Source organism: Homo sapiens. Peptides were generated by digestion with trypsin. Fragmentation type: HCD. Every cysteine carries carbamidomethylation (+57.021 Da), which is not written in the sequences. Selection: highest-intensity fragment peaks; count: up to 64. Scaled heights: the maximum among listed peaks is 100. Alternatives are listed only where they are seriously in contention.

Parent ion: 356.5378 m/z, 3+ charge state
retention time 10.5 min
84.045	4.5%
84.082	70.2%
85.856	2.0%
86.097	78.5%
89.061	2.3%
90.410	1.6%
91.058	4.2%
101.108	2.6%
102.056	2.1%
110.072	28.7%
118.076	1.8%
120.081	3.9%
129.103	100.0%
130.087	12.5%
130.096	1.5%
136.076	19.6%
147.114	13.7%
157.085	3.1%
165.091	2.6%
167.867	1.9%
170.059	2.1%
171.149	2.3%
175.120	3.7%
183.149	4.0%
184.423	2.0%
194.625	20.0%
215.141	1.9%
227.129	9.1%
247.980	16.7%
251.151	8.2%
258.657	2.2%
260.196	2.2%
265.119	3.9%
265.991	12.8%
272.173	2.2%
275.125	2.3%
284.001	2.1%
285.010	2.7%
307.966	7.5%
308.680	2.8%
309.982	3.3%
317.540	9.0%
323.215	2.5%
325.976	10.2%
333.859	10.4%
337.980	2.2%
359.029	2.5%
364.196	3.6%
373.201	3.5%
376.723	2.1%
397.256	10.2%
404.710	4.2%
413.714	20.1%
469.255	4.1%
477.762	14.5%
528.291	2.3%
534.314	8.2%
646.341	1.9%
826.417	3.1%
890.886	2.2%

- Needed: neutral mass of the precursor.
  Using (m/z − 1.00728) × 3, the mass is 1066.592 Da.

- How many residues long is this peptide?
  Residue count: 8.

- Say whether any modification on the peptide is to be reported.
  No, none.

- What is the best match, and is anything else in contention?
  LKYEHHLK
Confidence in the match: secure, 99%

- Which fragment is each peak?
  immonium E-H2O = 84.045, immonium K-NH3 = 84.082, immonium L/I = 86.097, immonium K = 101.108, immonium E = 102.056, immonium H = 110.072, y1-H2O = 129.103, y1-NH3 = 130.087, immonium Y = 136.076, y1 = 147.114, y2 = 260.196, y3 = 397.256, b6++ = 404.710, y6++ = 413.714, y7-NH3++ = 469.255, y7++ = 477.762, y4 = 534.314, y6 = 826.417

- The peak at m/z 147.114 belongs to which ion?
  The ion y1 gives the peak at m/z 147.114; it corresponds to the last residue (K), charge 1+.

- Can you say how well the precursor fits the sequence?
  The computed m/z is 356.5381; the error is therefore -0.7 ppm.

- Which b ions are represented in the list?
  b6.

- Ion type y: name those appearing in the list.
  y1, y2, y3, y4, y6 and y7.